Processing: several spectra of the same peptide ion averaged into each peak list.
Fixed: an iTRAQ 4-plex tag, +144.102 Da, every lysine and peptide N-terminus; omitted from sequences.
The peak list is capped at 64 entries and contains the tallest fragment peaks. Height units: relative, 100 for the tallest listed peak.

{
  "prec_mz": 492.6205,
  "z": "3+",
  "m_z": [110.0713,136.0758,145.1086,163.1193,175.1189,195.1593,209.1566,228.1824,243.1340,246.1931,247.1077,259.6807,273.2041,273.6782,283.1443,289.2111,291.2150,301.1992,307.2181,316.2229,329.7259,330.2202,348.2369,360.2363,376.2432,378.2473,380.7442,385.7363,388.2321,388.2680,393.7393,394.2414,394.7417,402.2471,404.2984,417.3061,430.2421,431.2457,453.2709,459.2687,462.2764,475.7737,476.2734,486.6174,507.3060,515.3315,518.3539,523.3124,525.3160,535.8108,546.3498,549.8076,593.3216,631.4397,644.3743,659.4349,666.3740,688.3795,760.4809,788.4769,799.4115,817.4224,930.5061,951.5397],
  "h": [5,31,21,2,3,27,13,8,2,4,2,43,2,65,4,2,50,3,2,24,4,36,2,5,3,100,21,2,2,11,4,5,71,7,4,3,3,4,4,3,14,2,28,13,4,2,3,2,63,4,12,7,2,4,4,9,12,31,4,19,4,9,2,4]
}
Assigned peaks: y1 +K = 291.2150, y2 +S = 378.2473, y3 +F = 525.3160, y4 +Y = 688.3795, y5 +E = 817.4224, y6 +L = 930.5061, b1 +K = 417.3061, b1^2+ = 209.1566, b2 +E = 546.3498, b2^2+ = 273.6782, b3 +L = 659.4349, b3^2+ = 330.2202, b4 +E = 788.4769, b4^2+ = 394.7417, b5 +Y = 951.5397, b5^2+ = 476.2734, b6^2+ +F = 549.8076, b7^2+ +S = 593.3216, y1-H2O = 273.2041, y2-H2O = 360.2363, y3-H2O = 507.3060, y5-H2O = 799.4115, b4-H2O^2+ = 385.7363, a2 = 518.3539, a3 = 631.4397, a4 = 760.4809, precursor-H2O^3+ = 486.6174, EL internal = 243.1340, imm. Y = 136.0758, whole tag = 145.1086
Leading candidate: KELEYFSK
P(correct): 99%
Alternative assignments: n/a
Elemental formula: C61[13C]9H110N13[15N]3O18 | Matched intensity: 71% | From protein: Phosphoglycerate kinase (PGK, P27362) | Taxon: Plasmodium falciparum | Stretches of unproven order: none

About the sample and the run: Material from Plasmodium falciparum was analysed. Fragmented by HCD.